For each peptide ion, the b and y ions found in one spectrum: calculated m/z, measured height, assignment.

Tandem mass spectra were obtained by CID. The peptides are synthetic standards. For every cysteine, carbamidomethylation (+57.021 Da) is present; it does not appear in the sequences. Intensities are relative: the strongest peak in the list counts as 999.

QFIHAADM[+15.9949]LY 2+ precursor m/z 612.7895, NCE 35
182.081   129 [y1+]
276.134   23 [b2+]
295.165   242 [y2+]
299.161   14 [b5++]
389.218   19 [b3+]
392.193   27 [b7++]
442.201   168 [y3+]
465.711   715 [b8++]
475.226   27 [y8++]
522.253   999 [b9++]
526.277   76 [b4+]
557.228   106 [y4+]
597.314   29 [b5+]
628.265   18 [y5+]
668.352   116 [b6+]
699.302   48 [y6+]
783.378   162 [b7+]
836.361   67 [y7+]
930.414   316 [b8+]
949.445   48 [y8+]
1043.498   140 [b9+]
1096.513   3 [y9+]

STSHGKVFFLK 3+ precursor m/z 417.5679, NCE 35
147.113   32 [y1+]
189.087   95 [b2+]
204.136   2 [y3++]
207.093   3 [b4++]
260.197   21 [y2+]
276.119   2 [b3+]
277.670   27 [y4++]
299.651   17 [b6++]
327.205   57 [y5++]
349.185   173 [b7++]
391.252   33 [y6++]
407.265   86 [y3+]
413.178   1 [b4+]
419.763   3 [y7++]
422.719   9 [b8++]
470.199   17 [b5+]
488.292   139 [y8++]
496.253   48 [b9++]
531.808   999 [y9++]
552.795   134 [b10++]
554.334   170 [y4+]
582.332   321 [y10++]
598.294   81 [b6+]
653.402   72 [y5+]
697.363   13 [b7+]
781.497   6 [y6+]
838.519   39 [y7+]
844.431   7 [b8+]
975.577   1 [y8+]
991.500   3 [b9+]

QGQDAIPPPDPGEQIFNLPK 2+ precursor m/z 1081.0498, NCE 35
314.146   6 [b3+]
357.250   4 [y3+]
429.173   11 [b4+]
471.293   4 [y4+]
500.210   13 [b5+]
571.814   5 [y10++]
613.294   173 [b6+]
618.361   11 [y5+]
629.327   1 [y11++]
710.347   20 [b7+]
726.380   26 [y13++]
731.445   11 [y6+]
774.906   365 [y14++]
807.400   4 [b8+]
831.448   22 [y15++]
859.504   14 [y7+]
904.452   10 [b9+]
924.481   17 [y17++]
988.510   23 [y18++]
988.546   23 [y8+]
1019.479   70 [b10+]
1045.568   28 [y9+]
1116.532   4 [b11+]
1142.620   284 [y10+]
1173.553   6 [b12+]
1257.647   14 [y11+]
1302.596   7 [b13+]
1354.700   27 [y12+]
1430.655   9 [b14+]
1451.753   61 [y13+]
1543.739   10 [b15+]
1548.806   999 [y14+]
1661.890   14 [y15+]
1690.807   3 [b16+]
1732.927   6 [y16+]
1804.850   3 [b17+]
1847.954   1 [y17+]
1917.934   10 [b18+]
1976.012   1 [y18+]

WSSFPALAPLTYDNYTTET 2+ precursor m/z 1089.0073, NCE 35
361.151   13 [b3+]
451.203   50 [y4+]
508.219   56 [b4+]
614.267   23 [y5+]
676.309   61 [b6+]
728.310   23 [y6+]
789.393   281 [b7+]
843.337   146 [y7+]
860.430   645 [b8+]
1006.400   124 [y8+]
1070.567   283 [b10+]
1107.448   26 [y9+]
1171.615   94 [b11+]
1317.584   999 [y11+]
1334.678   142 [b12+]
1388.622   545 [y12+]
1449.705   61 [b13+]
1501.706   48 [y13+]
1572.743   9 [y14+]
1669.796   142 [y15+]
1726.811   54 [b15+]
1827.859   36 [b16+]
1928.906   62 [b17+]

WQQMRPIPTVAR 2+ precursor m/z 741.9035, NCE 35
246.156   23 [y2+]
315.145   97 [b2+]
345.224   31 [y3+]
377.235   40 [y7++]
414.203   46 [b6++]
443.204   126 [b3+]
446.272   48 [y4+]
455.285   65 [y8++]
519.271   24 [b8++]
520.805   121 [y9++]
543.325   335 [y5+]
569.795   72 [b9++]
574.244   63 [b4+]
584.835   94 [y10++]
619.329   60 [b10++]
648.864   110 [y11++]
654.848   84 [b11++]
656.409   154 [y6+]
730.345   339 [b5+]
753.462   999 [y7+]
827.398   9 [b6+]
909.563   65 [y8+]
940.482   388 [b7+]
1037.535   26 [b8+]
1040.603   34 [y9+]
1138.583   76 [b9+]
1168.662   36 [y10+]
1237.651   130 [b10+]
1308.688   487 [b11+]

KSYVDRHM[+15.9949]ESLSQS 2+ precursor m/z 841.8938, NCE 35
321.140   23 [y3+]
379.198   14 [b3+]
434.225   49 [y4+]
443.730   2 [b7++]
467.700   3 [y8++]
478.266   14 [b4+]
517.248   8 [b8++]
521.257   41 [y5+]
545.751   7 [y9++]
581.769   29 [b9++]
593.293   286 [b5+]
603.264   11 [y10++]
625.285   67 [b10++]
650.299   290 [y6+]
681.827   386 [b11++]
725.343   239 [b12++]
734.330   160 [y12++]
749.394   137 [b6+]
777.846   344 [y13++]
789.372   999 [b13++]
797.335   98 [y7+]